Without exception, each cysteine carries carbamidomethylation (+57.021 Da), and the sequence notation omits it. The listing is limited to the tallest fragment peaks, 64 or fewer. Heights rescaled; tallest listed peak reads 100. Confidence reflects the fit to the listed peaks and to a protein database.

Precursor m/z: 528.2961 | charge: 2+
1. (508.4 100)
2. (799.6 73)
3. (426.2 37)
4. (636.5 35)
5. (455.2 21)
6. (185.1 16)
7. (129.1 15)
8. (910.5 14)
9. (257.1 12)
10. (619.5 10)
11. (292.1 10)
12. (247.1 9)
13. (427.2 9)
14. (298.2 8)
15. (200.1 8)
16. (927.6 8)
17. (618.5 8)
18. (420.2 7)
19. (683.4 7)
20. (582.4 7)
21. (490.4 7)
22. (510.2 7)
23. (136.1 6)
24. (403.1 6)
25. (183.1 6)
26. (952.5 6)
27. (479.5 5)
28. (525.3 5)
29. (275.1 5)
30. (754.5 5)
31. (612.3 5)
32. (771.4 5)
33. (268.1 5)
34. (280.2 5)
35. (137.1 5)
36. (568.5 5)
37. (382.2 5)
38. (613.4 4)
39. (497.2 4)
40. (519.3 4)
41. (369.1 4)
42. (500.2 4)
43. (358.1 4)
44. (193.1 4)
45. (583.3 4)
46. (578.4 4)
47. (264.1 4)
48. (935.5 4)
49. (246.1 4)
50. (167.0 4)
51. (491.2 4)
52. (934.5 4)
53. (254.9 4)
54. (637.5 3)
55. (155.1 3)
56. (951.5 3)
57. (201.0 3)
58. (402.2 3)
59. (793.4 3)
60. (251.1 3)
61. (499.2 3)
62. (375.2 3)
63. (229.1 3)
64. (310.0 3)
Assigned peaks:
185.1 y1 +R(+10)
298.2 y2 +L
508.4 y4 +PI
636.5 y5 +Q
799.6 y6 +Y
927.6 y7 +Q
129.1 b2 +GA
257.1 b3 +Q
420.2 b4 +Y
490.4 y4-H2O
618.5 y5-H2O
619.5 y5-NH3
910.5 y7-NH3
402.2 b4-H2O
403.1 b4-NH3
229.1 a3
136.1 Y immonium
637.5 y5 isotope
What it could be:
* GAQYQPILR(+10), 0.99
Molecular formula: C41[13C]6H76N10[15N]4O13
Calculated monoisotopic mass: 1054.5799 Da
Precursor error: -2.1 ppm
Explained intensity: 55%
Backbone bonds with an ion: 6 of 8
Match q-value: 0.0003
Protein match: DNA (cytosine-5)-methyltransferase 1 (DNMT1, P26358)

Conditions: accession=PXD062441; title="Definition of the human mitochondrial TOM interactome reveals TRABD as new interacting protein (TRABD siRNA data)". Species of origin: Homo sapiens. Sample conditions: strain: HEK293 Flp-In T-REx; material: whole cell lysate; medium: SILAC DMEM high glucose with 10% dialyzed FBS; time: 72 h after siRNA transfection; silac mix: TRABD siRNA versus non-targeting siRNA. The protease here was trypsin. Instrument: Orbitrap Ascend, HCD. Fragment masses are of low resolution, good to about 0.5 m/z.